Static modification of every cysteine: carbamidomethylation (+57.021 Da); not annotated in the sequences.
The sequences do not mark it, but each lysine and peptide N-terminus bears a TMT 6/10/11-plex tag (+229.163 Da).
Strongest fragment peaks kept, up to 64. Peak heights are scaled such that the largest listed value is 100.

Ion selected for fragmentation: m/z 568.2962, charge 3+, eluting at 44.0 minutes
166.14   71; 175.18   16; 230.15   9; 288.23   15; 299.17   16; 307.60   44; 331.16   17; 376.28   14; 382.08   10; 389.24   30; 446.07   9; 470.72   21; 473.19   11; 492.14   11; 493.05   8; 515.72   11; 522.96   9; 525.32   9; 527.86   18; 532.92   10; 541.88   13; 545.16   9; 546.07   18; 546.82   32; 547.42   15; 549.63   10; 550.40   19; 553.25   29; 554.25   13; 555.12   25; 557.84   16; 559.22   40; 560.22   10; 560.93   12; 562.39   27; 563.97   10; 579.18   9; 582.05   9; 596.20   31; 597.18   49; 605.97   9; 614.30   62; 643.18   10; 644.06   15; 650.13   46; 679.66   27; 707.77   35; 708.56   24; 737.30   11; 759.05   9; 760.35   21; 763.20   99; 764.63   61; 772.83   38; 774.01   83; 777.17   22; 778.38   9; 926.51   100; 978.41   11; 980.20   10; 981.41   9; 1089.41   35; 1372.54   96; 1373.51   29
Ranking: {"DAYALYYPADRR": "confident"}
Formula: C75[13C]4H116N19[15N]O22
Error: -0.6 ppm
Intensity explained: 50%
Bonds covered: 10 of 11
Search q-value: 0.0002
Source protein: Pituitary adenylate cyclase-activating polypeptide (Adcyap1, O70176)
Location: 69-80
Organism: Mus musculus
Peak labels:
m/z 926.51: b(6)+
m/z 763.20: b(5)+
m/z 1372.54: b(10)+
m/z 166.14: y(2)++
m/z 614.30: y(5)+
m/z 764.63: b(11)++
m/z 650.13: b(4)+
m/z 307.60: y(5)++
m/z 1089.41: b(7)+
m/z 389.24: y(6)++
m/z 1373.51: b(10)+ isotope
m/z 679.66: y(11)++
m/z 777.17: y(6)+
m/z 470.72: y(7)++
m/z 331.16: y(2)+
m/z 175.18: y(1)+
m/z 644.06: y(10)++
m/z 545.16: b(7)++
m/z 446.07: y(3)+
m/z 579.18: b(3)+

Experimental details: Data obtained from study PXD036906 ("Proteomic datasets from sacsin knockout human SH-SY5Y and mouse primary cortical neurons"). The biological source of the sample is Mus musculus. Digested with trypsin. Fragmentation used: CID. The fragment scans are low resolution (about ±0.5 m/z).